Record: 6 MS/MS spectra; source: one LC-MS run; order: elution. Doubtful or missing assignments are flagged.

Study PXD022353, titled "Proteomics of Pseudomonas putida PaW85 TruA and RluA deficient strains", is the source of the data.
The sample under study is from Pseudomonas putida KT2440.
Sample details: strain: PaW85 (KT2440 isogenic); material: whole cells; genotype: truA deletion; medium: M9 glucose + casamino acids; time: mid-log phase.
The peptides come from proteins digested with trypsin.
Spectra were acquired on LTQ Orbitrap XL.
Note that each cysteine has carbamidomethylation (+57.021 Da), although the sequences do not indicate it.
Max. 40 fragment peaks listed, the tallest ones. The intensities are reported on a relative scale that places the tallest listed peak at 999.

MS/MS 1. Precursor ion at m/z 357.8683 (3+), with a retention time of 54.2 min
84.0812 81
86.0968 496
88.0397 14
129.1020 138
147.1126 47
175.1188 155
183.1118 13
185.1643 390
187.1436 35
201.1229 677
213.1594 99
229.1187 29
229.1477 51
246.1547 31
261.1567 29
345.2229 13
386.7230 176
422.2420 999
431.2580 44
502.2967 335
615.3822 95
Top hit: DLAGRDVVAR (confidence 0.90)
Chemical formula: C44H78N16O15
Theoretical neutral mass: 1070.5833 Da
Annotated peaks: 175.1188 is y1; 246.1547 is y2; 345.2229 is y3; 386.7230 is y7^2; 422.2420 is y8^2; 229.1187 is b2; 88.0397 is a1; 201.1229 is a2; 86.0968 is imm(L/I)

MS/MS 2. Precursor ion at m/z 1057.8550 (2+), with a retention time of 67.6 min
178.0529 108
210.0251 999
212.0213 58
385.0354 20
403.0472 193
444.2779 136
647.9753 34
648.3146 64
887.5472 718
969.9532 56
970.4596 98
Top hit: no peptide assigned

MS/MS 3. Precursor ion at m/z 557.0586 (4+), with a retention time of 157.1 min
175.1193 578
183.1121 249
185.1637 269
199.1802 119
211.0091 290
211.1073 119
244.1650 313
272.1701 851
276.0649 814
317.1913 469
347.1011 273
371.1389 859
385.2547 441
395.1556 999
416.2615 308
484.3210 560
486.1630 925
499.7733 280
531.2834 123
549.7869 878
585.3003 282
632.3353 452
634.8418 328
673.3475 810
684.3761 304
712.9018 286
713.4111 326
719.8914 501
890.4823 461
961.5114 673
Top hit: SKLSNGSLAIVAHGGGYEVIPR (confidence 0.85)
Chemical formula: C98H161N29O30
Theoretical neutral mass: 2224.1964 Da
Annotated peaks: 175.1193 is y1; 272.1701 is y2; 385.2547 is y3; 484.3210 is y4; 890.4823 is y8; 684.3761 is y13^2; 719.8914 is y14^2

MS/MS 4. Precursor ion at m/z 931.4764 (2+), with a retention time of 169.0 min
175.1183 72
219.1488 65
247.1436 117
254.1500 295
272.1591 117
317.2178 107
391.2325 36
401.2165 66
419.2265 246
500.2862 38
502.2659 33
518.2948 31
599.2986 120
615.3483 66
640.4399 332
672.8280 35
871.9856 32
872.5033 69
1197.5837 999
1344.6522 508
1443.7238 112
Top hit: ATVFVFPDLNTGNTTHK (confidence 0.90)
Chemical formula: C84H128N22O26
Theoretical neutral mass: 1860.9370 Da
Annotated peaks: 1197.5837 is y11; 599.2986 is y11^2; 1344.6522 is y12; 672.8280 is y12^2; 1443.7238 is y13; 272.1591 is b3; 419.2265 is b4; 518.2948 is b5; 254.1500 is b3-H2O; 401.2165 is b4-H2O; 500.2862 is b5-H2O; 391.2325 is a4; 219.1488 is int VF-CO; 247.1436 is int VF

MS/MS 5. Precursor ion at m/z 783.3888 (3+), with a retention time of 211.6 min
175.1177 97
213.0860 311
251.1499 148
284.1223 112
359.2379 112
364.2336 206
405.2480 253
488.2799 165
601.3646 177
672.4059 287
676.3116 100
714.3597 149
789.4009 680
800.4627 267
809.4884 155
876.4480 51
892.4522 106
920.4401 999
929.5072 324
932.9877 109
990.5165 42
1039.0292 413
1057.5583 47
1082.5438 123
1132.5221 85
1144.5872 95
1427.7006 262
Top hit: RWDFALMPDASQEQALEALR picked at isotope +1 (confidence 0.90)
Chemical formula: C103H159N29O32S
Theoretical neutral mass: 2346.1427 Da
Annotated peaks: 175.1177 is y1; 359.2379 is y3; 488.2799 is y4; 601.3646 is y5; 672.4059 is y6; 800.4627 is y7; 929.5072 is y8; 1057.5583 is y9; 1144.5872 is y10; 1427.7006 is y13; 714.3597 is y13^2; 676.3116 is b5; 789.4009 is b6; 920.4401 is b7; 1132.5221 is b9; 213.0860 is int PD; 284.1223 is int PDA

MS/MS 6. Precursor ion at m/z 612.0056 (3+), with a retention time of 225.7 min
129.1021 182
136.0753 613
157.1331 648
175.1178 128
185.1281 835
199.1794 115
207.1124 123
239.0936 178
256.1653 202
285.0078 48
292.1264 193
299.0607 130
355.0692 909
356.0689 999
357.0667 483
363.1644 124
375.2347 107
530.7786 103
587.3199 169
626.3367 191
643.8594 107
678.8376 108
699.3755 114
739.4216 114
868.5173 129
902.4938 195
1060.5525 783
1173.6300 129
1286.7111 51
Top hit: no confident match